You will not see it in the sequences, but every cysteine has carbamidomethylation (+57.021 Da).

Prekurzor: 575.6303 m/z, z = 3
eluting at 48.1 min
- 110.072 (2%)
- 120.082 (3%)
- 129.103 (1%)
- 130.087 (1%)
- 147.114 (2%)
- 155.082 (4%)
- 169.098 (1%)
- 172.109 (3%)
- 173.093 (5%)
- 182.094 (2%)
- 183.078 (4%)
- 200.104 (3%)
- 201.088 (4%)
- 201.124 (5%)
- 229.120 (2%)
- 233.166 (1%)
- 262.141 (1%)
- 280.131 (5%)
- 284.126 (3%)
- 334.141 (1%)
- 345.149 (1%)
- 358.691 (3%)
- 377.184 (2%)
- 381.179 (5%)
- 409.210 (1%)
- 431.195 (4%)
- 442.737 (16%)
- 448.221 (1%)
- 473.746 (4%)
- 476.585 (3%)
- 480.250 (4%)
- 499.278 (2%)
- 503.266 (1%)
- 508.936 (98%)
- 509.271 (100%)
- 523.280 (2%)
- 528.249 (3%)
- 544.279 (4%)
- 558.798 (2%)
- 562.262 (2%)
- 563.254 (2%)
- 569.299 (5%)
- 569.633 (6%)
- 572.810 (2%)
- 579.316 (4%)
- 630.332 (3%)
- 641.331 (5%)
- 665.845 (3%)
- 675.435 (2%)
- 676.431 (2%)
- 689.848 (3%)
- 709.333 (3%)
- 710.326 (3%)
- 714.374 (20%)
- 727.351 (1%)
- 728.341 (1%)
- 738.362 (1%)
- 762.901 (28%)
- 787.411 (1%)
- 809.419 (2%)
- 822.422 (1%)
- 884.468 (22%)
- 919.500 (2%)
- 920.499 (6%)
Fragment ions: 147.114 (y1), 262.141 (y2), 409.210 (y3), 480.250 (y4), 579.316 (y5), 358.691 (y6(2+)), 787.411 (y7), 884.468 (y8), 442.737 (y8(2+)), 499.278 (y9(2+)), 572.810 (y10(2+)), 630.332 (y11(2+)), 665.845 (y12(2+)), 714.374 (y13(2+)), 476.585 (y13(3+)), 762.901 (y14(2+)), 508.936 (y14(3+)), 200.104 (b2), 727.351 (b7), 129.103 (y1-18), 130.087 (y1-17), 182.094 (b2-18), 183.078 (b2-17), 280.131 (b3-17), 377.184 (b4-17), 448.221 (b5-17), 562.262 (b6-18), 563.254 (b6-17), 709.333 (b7-18), 710.326 (b7-17), 822.422 (b8-18), 172.109 (a2), 569.299 (p-18(3+)), 569.633 (p-17(3+)), 284.126 (int PAD), 334.141 (int ADF), 381.179 (int PPAD), 431.195 (int PADF), 528.249 (int PPADF), 544.279 (int PADFI), 641.331 (int PPADFI), 110.072 (immonium H), 120.082 (immonium F), 509.271 (y14(3+) iso1)
ID: QAPPADFIPAHVAFDK picked at isotope +1
Confidence in the match: 85%
Next best: n/a
PTMs: none | Molecular formula: C81H118N20O22 | Share of listed intensity explained: 88% | Measured neutral mass: 1723.869 Da (M+1 peak)

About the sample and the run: The analysed material came from Homo sapiens. Proteolytic enzyme: trypsin. Fragmentation used: HCD.